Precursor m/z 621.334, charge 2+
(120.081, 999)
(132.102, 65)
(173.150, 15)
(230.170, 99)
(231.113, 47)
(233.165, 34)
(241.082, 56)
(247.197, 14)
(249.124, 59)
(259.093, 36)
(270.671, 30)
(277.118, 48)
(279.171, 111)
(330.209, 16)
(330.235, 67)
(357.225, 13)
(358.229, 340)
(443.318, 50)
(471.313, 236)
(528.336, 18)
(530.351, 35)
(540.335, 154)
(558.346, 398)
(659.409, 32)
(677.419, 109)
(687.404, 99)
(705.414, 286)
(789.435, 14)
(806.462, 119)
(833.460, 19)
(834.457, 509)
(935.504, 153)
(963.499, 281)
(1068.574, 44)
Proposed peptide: (tmt)-QLSFEEFI
Estimated confidence: 0.99
Mods: a TMT 6/10/11-plex tag on the N-terminus | Backbone bonds with an ion: 7 of 7 | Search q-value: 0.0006 | Protein match: Protein S100-A9 (S100A9, P06702) | Protein positions: 73-80 | Residues the ladder does not order: none
Peaks accounted for:
120.08  Imm-F
834.46  b5
558.35  b3
358.23  b1
705.41  b4
963.50  b6
471.31  b2
540.34  b3-H2O
935.50  a6
806.46  a5
279.17  y2
677.42  a4
687.40  b4-H2O
230.17  cleaved tag
330.24  a1
132.10  y1
249.12  internal FE-CO
241.08  internal EE-H2O
443.32  a2
277.12  internal FE
259.09  internal EE
530.35  a3

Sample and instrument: Sample origin: Homo sapiens. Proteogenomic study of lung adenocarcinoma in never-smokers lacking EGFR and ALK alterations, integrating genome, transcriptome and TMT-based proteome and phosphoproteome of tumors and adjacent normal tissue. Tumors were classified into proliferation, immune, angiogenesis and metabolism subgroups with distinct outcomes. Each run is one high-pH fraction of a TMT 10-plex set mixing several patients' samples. enzyme=trypsin. Mass spectrometer Q Exactive, fragmentation HCD.